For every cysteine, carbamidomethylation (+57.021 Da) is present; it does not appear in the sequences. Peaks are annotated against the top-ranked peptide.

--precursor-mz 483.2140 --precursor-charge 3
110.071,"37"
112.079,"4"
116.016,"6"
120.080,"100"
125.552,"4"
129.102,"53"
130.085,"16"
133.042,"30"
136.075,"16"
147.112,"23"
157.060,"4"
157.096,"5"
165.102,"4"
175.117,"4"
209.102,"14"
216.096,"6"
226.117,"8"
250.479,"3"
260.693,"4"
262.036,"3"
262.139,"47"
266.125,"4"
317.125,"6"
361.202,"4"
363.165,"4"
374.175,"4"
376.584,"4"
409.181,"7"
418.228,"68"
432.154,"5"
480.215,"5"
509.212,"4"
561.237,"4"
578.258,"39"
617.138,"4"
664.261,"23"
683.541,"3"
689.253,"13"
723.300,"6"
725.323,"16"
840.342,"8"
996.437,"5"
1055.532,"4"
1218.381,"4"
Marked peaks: y1 +K (147.112) | y2 +D (262.139) | y3 +V (361.202) | y4 +G (418.228) | y5 +C (578.258) | y6 +F (725.323) | y6(2+) (363.165) | y7 +D (840.342) | y9 +GV (996.437) | b5 (509.212) | b7 +VD (723.300) | y1-18 (129.102) | y1-17 (130.085) | y5-17 (561.237) | a2 (216.096) | internal-GV (157.096) | internal-AH (209.102) | internal-AHG (266.125) | internal-CGV (317.125) | internal-HGVD (409.181) | internal-CGVD (432.154) | immonium H (110.071) | immonium F (120.080) | immonium C(cam) (133.042)
Sequence: NEAHGVDFCGVDK (near certain, 99%)
Modifications: only the fixed ones | Formula: C60H90N18O22S | Residues whose order the peaks leave open: N1-H4

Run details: Species: Xenopus tropicalis. The sample: material: whole embryo lysate, soluble fraction; genotype: wild type; treatment: uninjected control; time: stage 12. The mass spectrometer used for acquisition was LTQ Orbitrap Elite.